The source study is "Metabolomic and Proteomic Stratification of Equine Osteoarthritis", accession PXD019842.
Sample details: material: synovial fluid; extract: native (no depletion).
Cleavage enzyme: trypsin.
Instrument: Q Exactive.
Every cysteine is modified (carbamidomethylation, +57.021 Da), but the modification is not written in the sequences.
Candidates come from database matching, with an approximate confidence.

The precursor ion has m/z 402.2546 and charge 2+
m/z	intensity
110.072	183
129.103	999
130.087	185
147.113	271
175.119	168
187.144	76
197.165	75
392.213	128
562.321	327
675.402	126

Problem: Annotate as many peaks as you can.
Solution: 129.103 (y1-H2O) | 562.321 (y6) | 147.113 (y1) | 130.087 (y1-NH3) | 392.213 (y4) | 675.402 (y7)

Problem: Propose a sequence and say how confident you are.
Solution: KLGLSGTK
Confidence: 0.99
Could also be: nothing close

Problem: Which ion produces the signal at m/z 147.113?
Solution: mz=147.113; ion=y1; description=the last residue (K), charge 1+

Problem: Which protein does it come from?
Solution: Xanthine dehydrogenase/oxidase (LOC100054601, A0A3Q2H3V8), residues 33 to 40 (not unique: other genes encoding it, 2).

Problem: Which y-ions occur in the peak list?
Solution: y1, y4, y6 and y7.

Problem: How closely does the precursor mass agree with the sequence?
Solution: The error is +4.2 ppm relative to the theoretical m/z of 402.2529.